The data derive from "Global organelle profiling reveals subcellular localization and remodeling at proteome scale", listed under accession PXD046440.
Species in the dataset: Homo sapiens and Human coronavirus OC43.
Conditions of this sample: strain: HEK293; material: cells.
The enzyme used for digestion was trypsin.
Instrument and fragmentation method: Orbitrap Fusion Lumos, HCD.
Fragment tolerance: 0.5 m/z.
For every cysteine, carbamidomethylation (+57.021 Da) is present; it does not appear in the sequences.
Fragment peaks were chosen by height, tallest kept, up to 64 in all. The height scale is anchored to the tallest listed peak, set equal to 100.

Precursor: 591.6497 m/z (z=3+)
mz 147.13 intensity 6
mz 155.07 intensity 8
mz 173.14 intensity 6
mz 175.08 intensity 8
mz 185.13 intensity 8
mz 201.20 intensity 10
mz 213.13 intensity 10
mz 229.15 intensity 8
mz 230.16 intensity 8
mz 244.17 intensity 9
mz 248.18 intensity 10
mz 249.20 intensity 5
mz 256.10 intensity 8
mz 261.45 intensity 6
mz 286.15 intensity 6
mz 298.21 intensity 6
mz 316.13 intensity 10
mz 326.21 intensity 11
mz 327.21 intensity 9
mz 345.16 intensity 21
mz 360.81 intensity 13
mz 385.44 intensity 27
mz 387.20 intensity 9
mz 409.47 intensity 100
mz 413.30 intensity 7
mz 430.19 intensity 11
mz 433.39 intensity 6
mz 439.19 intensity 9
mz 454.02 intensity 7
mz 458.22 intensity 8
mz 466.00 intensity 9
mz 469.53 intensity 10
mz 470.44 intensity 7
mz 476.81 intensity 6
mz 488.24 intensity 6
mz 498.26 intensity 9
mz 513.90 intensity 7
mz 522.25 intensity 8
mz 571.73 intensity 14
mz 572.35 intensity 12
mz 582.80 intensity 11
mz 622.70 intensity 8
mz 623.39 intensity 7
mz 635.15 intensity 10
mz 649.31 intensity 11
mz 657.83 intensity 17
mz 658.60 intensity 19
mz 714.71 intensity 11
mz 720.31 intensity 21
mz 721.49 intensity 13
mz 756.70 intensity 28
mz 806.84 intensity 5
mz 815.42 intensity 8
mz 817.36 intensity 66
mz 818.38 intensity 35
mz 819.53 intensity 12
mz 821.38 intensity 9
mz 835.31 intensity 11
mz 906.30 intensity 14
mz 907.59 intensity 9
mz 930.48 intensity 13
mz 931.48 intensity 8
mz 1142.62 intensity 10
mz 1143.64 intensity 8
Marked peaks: none
Candidate: none found
Observed mass: 1771.927 Da